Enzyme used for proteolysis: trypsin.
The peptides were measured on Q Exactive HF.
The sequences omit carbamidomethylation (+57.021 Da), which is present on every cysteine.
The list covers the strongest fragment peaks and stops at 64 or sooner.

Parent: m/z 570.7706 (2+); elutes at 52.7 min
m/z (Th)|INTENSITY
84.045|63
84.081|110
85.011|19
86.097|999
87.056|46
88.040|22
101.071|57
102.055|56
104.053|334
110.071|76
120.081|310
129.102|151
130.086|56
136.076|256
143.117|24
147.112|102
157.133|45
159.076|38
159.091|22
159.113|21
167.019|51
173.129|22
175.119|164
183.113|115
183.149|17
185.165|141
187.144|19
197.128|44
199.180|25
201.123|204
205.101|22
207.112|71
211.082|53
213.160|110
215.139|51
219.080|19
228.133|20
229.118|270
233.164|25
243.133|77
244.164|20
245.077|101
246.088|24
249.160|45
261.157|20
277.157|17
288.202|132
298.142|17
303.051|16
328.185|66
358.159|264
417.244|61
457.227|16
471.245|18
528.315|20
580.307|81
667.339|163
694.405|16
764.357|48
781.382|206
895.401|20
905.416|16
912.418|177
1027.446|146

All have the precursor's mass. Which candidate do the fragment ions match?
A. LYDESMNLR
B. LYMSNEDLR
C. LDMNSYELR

Choice C (LDMNSYELR). b and y ion matches: 4 for A, 4 for B and 9 for C.

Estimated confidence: very strong
Interpreted peaks:
| m/z | ion |
|---|---|
| 175.119 | y1 |
| 288.202 | y2 |
| 417.244 | y3 |
| 580.307 | y4 |
| 667.339 | y5 |
| 781.382 | y6 |
| 912.418 | y7 |
| 1027.446 | y8 |
| 229.118 | b2 |
| 764.357 | y6-NH3 |
| 895.401 | y7-NH3 |
| 201.123 | a2 |
| 215.139 | internal EL-CO |
| 243.133 | internal EL |
| 246.088 | internal MN |
| 84.045 | imm(E-H2O) |
| 86.097 | imm(L/I) |
| 87.056 | imm(N) |
| 88.040 | imm(D) |
| 102.055 | imm(E) |
| 104.053 | imm(M) |
| 136.076 | imm(Y) |